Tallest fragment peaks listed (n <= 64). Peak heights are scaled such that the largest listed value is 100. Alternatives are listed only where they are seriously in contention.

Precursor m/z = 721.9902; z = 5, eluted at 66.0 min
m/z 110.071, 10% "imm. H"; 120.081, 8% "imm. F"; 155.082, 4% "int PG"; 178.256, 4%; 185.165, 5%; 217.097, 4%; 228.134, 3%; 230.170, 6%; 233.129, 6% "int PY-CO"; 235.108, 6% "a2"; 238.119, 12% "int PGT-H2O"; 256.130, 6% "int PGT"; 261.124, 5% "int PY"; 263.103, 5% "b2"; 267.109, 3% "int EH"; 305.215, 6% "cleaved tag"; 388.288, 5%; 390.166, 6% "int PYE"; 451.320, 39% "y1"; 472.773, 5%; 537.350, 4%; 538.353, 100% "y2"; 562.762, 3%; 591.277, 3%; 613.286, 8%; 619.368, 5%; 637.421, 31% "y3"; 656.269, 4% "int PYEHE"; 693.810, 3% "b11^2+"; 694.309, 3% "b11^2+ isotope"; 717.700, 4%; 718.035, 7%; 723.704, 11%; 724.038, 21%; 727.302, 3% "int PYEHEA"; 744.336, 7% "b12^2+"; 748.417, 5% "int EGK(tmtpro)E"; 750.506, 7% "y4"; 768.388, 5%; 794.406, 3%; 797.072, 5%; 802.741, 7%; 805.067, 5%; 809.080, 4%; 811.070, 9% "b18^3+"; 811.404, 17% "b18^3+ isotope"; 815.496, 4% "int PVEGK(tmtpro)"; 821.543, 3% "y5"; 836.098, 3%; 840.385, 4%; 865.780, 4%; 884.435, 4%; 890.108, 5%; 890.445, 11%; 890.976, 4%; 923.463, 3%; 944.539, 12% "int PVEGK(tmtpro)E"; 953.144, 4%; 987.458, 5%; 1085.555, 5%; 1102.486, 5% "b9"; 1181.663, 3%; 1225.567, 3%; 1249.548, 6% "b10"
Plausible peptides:
* FDPYEHEALFHTPVEGK(tmtpro)EPGTVALVSK(tmtpro) (confidence 90%)
PTMs: a TMTpro tag on K17 and a TMTpro tag on K27
Calculated mass: 3604.9063 Da
Error: +2.3 ppm
Backbone bonds with an ion: 11 of 26
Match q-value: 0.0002
Protein: GrpE protein homolog 1, mitochondrial (Grpel1, Q99LP6)
Measured neutral mass: 3604.915 Da
Order not shown by the fragments: F1-D2, P3-L9, P13-E18, P19-V22

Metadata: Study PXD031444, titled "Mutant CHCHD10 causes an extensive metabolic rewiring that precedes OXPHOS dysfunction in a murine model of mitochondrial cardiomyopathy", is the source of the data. In terms of species, the sample is from Mus musculus. Digestion enzyme: trypsin. Fragment spectra were generated by HCD and measured on Orbitrap Fusion Lumos.